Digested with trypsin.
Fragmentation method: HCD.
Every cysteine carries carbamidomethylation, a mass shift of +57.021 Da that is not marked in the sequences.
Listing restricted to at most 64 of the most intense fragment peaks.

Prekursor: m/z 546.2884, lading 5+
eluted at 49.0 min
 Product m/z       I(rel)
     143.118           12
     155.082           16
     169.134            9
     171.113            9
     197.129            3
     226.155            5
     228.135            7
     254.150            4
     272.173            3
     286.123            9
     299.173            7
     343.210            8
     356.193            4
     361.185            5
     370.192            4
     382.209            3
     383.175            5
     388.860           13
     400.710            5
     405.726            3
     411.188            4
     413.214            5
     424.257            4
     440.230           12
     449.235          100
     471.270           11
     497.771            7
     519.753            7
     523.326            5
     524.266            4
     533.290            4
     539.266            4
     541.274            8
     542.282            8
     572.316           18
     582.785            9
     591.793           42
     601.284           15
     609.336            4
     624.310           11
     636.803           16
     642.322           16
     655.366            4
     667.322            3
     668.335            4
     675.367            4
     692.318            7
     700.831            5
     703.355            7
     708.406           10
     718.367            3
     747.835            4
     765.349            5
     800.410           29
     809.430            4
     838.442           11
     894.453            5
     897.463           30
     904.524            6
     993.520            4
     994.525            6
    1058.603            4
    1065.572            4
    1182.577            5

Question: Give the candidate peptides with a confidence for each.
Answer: {"AVQGGGATPVVGAVQGPVPGMPPMTQAPR": 0.99}

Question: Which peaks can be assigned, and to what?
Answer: 272.173 = y2, 343.210 = y3, 471.270 = y4, 572.316 = y5, 703.355 = y6, 800.410 = y7, 400.710 = y7 2+, 897.463 = y8, 449.235 = y8 2+, 1182.577 = y11, 591.793 = y11 2+, 718.367 = y14 2+, 171.113 = b2, 299.173 = b3, 356.193 = b4, 413.214 = b5, 541.274 = b7, 642.322 = b8, 838.442 = b10, 994.525 = b12, 1065.572 = b13, 440.230 = y8-H2O 2+, 582.785 = y11-H2O 2+, 624.310 = b8-H2O, 143.118 = a2, 155.082 = internal GP, 169.134 = internal PV-CO, 197.129 = internal PV, 228.135 = internal VQ, 254.150 = internal GPV, 286.123 = internal PGM, 382.209 = internal VQGP, 383.175 = internal PGMP, 424.257 = internal PVVGA, 523.326 = internal PVVGAV